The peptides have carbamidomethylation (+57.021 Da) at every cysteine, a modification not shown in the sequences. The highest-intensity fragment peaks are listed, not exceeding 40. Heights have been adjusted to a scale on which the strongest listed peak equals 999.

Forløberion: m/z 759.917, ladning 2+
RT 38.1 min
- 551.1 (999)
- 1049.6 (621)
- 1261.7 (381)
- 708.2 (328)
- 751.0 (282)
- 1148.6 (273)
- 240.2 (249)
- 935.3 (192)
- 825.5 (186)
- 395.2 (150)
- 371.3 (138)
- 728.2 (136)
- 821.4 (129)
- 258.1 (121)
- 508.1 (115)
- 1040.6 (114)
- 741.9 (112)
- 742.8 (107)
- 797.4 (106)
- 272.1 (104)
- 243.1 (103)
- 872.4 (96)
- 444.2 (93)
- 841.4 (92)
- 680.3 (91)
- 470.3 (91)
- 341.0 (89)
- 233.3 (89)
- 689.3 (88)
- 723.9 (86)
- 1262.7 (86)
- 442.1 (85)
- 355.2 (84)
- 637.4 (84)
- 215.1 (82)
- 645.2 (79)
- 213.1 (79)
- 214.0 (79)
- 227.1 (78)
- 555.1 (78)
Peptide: KELVNNLAEIYGR
Conf.: 0.99
PTMs: none; Calculated mass: 1517.8202 Da; Matched intensity: 52%; Cleavages seen: 9 of 12; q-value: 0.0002; Order not shown by the fragments: K1-E2, Y11-R13
Peak labels: 1049.6 [y9]; 1261.7 [y11]; 708.2 [y6]; 751.0 [prec-H2O++]; 1148.6 [y10]; 240.2 [b2-H2O]; 935.3 [y8]; 395.2 [y3]; 371.3 [b3]; 821.4 [y7]; 258.1 [b2]; 508.1 [y4]; 680.3 [b6-H2O]; 470.3 [b4]; 1262.7 [y11 isotope]; 637.4 [y5]; 215.1 [y2-NH3]

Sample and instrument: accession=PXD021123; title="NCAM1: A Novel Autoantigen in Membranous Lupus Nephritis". Species sampled: Homo sapiens. The digestion used trypsin. The instrument was Orbitrap Fusion Lumos. MS2 resolution: low (0.5 m/z tolerance).